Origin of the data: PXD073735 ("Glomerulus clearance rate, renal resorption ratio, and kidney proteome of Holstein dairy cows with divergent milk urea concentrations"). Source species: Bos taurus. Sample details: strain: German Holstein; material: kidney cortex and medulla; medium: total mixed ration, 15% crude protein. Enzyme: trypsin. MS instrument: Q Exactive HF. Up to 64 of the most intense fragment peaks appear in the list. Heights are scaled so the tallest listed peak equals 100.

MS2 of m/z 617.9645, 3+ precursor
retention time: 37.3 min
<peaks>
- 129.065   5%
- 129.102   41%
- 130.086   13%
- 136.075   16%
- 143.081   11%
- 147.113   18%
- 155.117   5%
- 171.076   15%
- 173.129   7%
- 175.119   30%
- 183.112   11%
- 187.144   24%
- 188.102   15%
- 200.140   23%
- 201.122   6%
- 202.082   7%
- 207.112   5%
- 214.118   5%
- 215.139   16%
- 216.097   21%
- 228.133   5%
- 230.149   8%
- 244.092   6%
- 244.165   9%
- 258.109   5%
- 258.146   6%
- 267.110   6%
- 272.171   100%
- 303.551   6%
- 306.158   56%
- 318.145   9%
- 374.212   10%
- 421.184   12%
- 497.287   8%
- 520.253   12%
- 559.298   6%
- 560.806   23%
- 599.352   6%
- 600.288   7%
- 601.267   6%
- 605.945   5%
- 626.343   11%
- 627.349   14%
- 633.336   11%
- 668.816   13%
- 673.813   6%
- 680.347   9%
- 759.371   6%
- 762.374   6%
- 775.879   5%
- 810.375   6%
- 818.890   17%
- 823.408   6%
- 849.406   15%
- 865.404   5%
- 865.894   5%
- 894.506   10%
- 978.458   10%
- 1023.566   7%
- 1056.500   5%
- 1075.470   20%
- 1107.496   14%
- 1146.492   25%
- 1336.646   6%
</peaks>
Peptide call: NTSNVTKEESELVDMR
Estimated probability: 0.99
Modifications: none; Molecular formula: C74H126N22O31S; Precursor mass error: +2.0 ppm; Matched intensity: 30%; Cleavages seen: 11 of 15; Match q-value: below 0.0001; From protein: Fucose-1-phosphate guanylyltransferase (FPGT, E1B9U5); Protein positions: 319-334; Taxon: Bos taurus; Residues whose order the peaks leave open: N1-T2, S3-V5, T6-K7
Annotated peaks: y1 at 175.119; a2 at 188.102; b2 at 216.097; y2 at 306.158; y3 at 421.184; y4 at 520.253; b11-H2O++ at 601.267; y5 at 633.336; y11++ at 668.816; y6 at 762.374; y14-NH3++ at 810.375; y14++ at 818.890; y7 at 849.406; y8 at 978.458; y9 at 1107.496; y11 at 1336.646